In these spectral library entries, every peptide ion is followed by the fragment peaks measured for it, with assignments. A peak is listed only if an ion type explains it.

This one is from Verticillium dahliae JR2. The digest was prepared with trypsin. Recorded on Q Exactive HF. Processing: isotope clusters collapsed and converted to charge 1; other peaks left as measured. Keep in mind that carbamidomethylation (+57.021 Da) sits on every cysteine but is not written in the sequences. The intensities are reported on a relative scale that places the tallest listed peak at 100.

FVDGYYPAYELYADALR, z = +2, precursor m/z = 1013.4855
175.119, 2 = y1
219.150, 6 = a2
247.144, 4 = b2
272.124, 1 = internal-VDG
336.120, 12 = internal-DGY
359.240, 10 = y3
362.170, 1 = b3
499.182, 2 = internal-DGYY
545.299, 2 = y5
554.257, 8 = a5
574.285, 1 = internal-PAYEL
582.252, 2 = b5
708.363, 4 = y6
821.449, 5 = y7
950.487, 7 = y8
1113.547, 6 = y9
1184.586, 5 = y10
1264.609, 2 = y11-NH3
1281.646, 100 = y11
1444.714, 21 = y12
1607.769, 3 = y13
1664.770, 2 = y14
1779.804, 8 = y15
P(correct): 99%

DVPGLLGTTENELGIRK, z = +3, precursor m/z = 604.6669
127.087, 14 = internal-PG-CO
129.102, 8 = y1-H2O
147.113, 9 = y1
155.082, 60 = internal-PG
187.108, 100 = a2
197.129, 18 = internal-VP
215.102, 10 = b2
268.165, 90 = internal-PGL
303.213, 13 = y2
381.249, 19 = internal-PGLL
473.320, 62 = y4
586.404, 39 = y5
715.441, 14 = y6
750.921, 20 = y14++
829.492, 21 = y7
958.524, 17 = y8
1059.582, 31 = y9
1160.624, 11 = y10
1217.652, 34 = y11
1312.720, 8 = y12-H2O
1330.739, 37 = y12
1597.892, 79 = y15
P(correct): 99%

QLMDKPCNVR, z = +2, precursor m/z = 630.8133
104.053, 7 = Imm-M
175.119, 10 = y1
214.155, 25 = a2
224.140, 14 = b2-H2O
225.123, 2 = b2-NH3
242.150, 11 = b2
244.130, 10 = internal-DK
247.075, 2 = internal-MD
323.161, 3 = y5++
355.180, 3 = b3-H2O
356.165, 4 = b3-NH3
373.191, 4 = b3
388.229, 2 = y3
470.206, 14 = b4-H2O
548.258, 5 = y4
598.304, 3 = b5-H2O
621.812, 27 = parent-H2O++
628.292, 4 = y5-NH3
645.315, 100 = y5
773.410, 48 = y6
888.437, 28 = y7
1019.477, 50 = y8
1132.565, 6 = y9
1260.622, 14 = parent
P(correct): 99%

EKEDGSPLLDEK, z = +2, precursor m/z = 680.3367
129.103, 100 = y1-H2O
130.087, 10 = y1-NH3
147.113, 20 = y1
201.124, 8 = internal-LD-CO
229.119, 6 = internal-LD
240.135, 76 = b2-H2O
258.145, 39 = b2
276.156, 34 = y2
369.177, 14 = b3-H2O
387.187, 17 = b3
391.182, 31 = y3
439.254, 19 = internal-PLLD
484.206, 13 = b4-H2O
502.209, 6 = b4
504.268, 20 = y4
628.257, 7 = b6-H2O
714.406, 55 = y6
801.432, 8 = y7
858.458, 35 = y8
973.484, 57 = y9
1066.509, 7 = b10-H2O
1084.519, 32 = b10
1230.618, 18 = y11
P(correct): 99%